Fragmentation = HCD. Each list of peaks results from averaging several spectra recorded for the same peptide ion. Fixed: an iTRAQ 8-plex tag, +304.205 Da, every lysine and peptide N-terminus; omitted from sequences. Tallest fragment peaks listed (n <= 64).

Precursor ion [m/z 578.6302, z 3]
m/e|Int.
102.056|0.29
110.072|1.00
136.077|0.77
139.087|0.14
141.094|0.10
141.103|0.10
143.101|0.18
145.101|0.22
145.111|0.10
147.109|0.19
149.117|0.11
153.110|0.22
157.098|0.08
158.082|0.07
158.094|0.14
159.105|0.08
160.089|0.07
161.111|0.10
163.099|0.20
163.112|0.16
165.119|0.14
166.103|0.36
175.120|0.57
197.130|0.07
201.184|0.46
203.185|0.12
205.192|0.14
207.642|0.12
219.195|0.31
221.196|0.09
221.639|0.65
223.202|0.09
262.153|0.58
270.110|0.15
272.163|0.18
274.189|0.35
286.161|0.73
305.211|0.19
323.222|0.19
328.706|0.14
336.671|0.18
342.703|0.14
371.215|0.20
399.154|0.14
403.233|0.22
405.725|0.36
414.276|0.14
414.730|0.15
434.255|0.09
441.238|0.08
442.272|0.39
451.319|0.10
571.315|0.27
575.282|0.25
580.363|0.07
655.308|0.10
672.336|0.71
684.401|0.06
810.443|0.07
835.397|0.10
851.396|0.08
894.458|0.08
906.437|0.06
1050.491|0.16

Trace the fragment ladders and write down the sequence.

Neutral precursor mass: 1732.869 Da, from m/z 578.6302 at charge 3+.

The y series is read from the C-terminus and starts from water plus a proton (19.018):
y1 175.120: +156.102 = R
y2 274.189: +99.069 = V
y3 403.233: +129.044 = E
y5 575.282: +172.049 = possibly D + G (order not shown)
y6 672.336: +97.054 = P
y7 835.397: +163.061 = Y
y8 906.437: +71.040 = A
y10 1050.491: +144.054 = possibly G + S (order not shown)
Delta mass, final y ion to intact peptide (MH+): 683.39 = a stretch of undetermined residues

Reading the b ions from the N-terminus, with a proton (1.007) as the start:
b1 442.272: +441.265 = H with the terminal +304.21
b2 571.315: +129.043 = E
b3 684.401: +113.086 = L/I

So far the sequence reads HEL(144.054 Da)AYP(172.049 Da)EVR, with masses in place of the unread parts. L stands for leucine or isoleucine, which have the same mass.

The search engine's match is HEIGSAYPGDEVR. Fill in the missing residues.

144.054 = GS (calculated 144.053)
172.049 = GD (calculated 172.048)
Peptide mass: 1732.869 Da (calculated).

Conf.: 99%
Fragment ions: 110.072 (imm(H)) | 136.077 (imm(Y)) | 286.161 (b2++) | 672.336 (y6) | 221.639 (b1++) | 175.120 (y1) | 442.272 (b1) | 405.725 (b5-H2O++) | 274.189 (y2) | 102.056 (imm(E)) | 571.315 (b2) | 575.282 (y5) | 403.233 (y3) | 371.215 (b4++) | 305.211 (whole tag) | 336.671 (y6++) | 1050.491 (y10) | 270.110 (PGD internal) | 414.730 (b5++) | 342.703 (b3++) | 399.154 (PGDE internal) | 158.094 (y1-NH3) | 414.276 (a1) | 835.397 (y7) | 655.308 (y6-NH3) | 441.238 (b6-H2O++) | 810.443 (b5-H2O) | 684.401 (b3) | 906.437 (y8)